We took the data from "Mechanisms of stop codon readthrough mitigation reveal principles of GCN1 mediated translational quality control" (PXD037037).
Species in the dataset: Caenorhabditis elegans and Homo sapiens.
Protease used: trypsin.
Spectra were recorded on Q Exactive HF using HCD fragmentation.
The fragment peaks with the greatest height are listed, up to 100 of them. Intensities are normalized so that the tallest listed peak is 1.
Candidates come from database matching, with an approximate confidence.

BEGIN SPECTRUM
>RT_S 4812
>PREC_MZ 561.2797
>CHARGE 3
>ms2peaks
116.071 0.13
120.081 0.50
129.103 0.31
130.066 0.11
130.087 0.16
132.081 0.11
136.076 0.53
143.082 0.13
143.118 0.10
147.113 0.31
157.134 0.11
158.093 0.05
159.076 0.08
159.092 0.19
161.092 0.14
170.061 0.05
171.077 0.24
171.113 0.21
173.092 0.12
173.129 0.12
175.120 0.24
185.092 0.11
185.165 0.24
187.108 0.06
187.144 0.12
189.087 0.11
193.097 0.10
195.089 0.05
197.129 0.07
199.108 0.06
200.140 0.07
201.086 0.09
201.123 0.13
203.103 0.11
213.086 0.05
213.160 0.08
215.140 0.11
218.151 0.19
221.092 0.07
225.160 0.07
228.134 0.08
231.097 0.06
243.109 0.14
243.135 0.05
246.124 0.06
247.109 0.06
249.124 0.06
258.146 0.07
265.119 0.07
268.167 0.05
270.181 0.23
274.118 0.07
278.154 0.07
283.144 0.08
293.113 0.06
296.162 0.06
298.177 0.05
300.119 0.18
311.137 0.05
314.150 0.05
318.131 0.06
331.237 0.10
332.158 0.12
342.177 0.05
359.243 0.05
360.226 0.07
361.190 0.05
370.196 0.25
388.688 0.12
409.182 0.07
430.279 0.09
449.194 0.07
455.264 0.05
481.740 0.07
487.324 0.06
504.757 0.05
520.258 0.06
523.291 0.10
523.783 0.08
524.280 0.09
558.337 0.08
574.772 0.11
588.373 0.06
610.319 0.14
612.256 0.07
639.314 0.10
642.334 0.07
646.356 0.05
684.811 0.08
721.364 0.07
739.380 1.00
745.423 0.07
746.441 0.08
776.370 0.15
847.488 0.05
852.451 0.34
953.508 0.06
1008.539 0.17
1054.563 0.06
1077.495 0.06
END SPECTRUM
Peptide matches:
  STEYFTTIPSHSVGR | 99%
Modifications: none; Mass error: +3.9 ppm; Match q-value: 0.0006; From protein: sphinganine-1-phosphate aldolase (spl-2, Q17456); Protein positions: 94-108; Observed mass: 1680.817 Da; Residues whose order the peaks leave open: S1-T2, Y4-F5, T7-I8, H11-G14
Peak labels: 120.081 is imm F | 136.076 is imm Y | 158.093 is y1-NH3 | 161.092 is a2 | 171.077 is b2-H2O | 175.120 is y1 | 189.087 is b2 | 278.154 is y5++ | 298.177 is int(IPS) | 300.119 is b3-H2O | 318.131 is b3 | 361.190 is y7-H2O++ | 370.196 is y7++ | 409.182 is int(PSHS) | 642.334 is y6 | 721.364 is y7-H2O | 739.380 is y7 | 953.508 is y9 | 1054.563 is y10